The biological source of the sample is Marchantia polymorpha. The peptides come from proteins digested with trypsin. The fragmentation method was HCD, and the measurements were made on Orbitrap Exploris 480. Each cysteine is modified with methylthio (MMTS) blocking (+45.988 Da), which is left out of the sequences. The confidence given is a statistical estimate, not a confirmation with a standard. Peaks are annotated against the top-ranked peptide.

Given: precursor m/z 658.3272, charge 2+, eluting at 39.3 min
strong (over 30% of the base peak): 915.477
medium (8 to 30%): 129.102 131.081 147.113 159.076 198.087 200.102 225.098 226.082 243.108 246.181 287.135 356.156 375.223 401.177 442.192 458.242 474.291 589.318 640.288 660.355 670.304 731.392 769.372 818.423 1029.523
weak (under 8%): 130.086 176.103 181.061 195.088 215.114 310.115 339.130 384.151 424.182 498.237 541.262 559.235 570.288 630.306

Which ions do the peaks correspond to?
147.113 -> y1, 246.181 -> y2, 375.223 -> y3, 474.291 -> y4, 589.318 -> y5, 660.355 -> y6, 731.392 -> y7, 818.423 -> y8, 915.477 -> y9, 458.242 -> y9²⁺, 1029.523 -> y10, 159.076 -> b2, 287.135 -> b3, 401.177 -> b4, 129.102 -> y1-H2O, 130.086 -> y1-NH3, 570.288 -> y11-H2O²⁺, 384.151 -> b4-NH3, 131.081 -> a2, 200.102 -> internal-AQ, 215.114 -> internal-QN-CO, 243.108 -> internal-QN, 442.192 -> internal-PSAAD, 541.262 -> internal-PSAADV

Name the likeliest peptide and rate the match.
SAQNPSAADVEVK
Estimated confidence: confident, 99%

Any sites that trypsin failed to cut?
None were missed.

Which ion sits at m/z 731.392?
The ion observed at m/z 731.392 is y7. It represents the last 7 residues (AADVEVK), charge 1+.

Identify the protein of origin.
RanBD1 domain-containing protein (AXG93_2175s1310, A0A176W639), residues 99 to 111 (not unique: other genes encoding it, 1).

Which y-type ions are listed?
y1, y2, y3, y4, y5, y6, y7, y8, y9 and y10.